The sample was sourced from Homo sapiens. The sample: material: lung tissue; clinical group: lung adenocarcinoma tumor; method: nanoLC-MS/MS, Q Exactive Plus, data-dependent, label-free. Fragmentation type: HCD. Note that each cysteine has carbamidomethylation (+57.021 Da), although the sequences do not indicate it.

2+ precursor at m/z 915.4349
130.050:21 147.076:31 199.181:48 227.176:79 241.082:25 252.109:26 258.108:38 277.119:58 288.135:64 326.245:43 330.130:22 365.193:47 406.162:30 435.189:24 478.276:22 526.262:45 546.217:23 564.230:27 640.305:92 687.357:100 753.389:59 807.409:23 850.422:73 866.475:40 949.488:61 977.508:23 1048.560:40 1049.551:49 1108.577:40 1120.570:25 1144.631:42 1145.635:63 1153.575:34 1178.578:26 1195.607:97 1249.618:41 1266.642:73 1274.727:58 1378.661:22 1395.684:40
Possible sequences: {"ASFEEASNQLINHIEQ": "99%"}
Elemental formula: C78H120N22O29; Monoisotopic mass: 1828.8592 Da; Mass error: -2.1 ppm; Matched intensity: 65%; Bonds covered: 9 of 15; Species: Homo sapiens; Neutral mass: 1828.855 Da; Stretches of unproven order: A1-E4, N8-Q9, H13-E15
Peaks accounted for:
130.050 21 y1-NH3
147.076 31 y1
199.181 48 internal LI-CO
227.176 79 internal LI
241.082 25 ?
252.109 26 internal NH
258.108 38 y2-H2O
277.119 58 internal FE
288.135 64 b3-H2O
326.245 43 ?
330.130 22 internal EEA
365.193 47 internal INH
406.162 30 internal FEE
435.189 24 b4
478.276 22 internal LINH
526.262 45 y4
546.217 23 b5-H2O
564.230 27 b5
640.305 92 y5
687.357 100 ?
753.389 59 y6
807.409 23 ?
850.422 73 ?
866.475 40 y7
949.488 61 ?
977.508 23 y8-NH3
1048.560 40 ?
1049.551 49 ?
1108.577 40 y9
1120.570 25 ?
1144.631 42 ?
1145.635 63 ?
1153.575 34 ?
1178.578 26 y10-NH3
1195.607 97 y10
1249.618 41 y11-NH3
1266.642 73 y11
1274.727 58 ?
1378.661 22 y12-NH3
1395.684 40 y12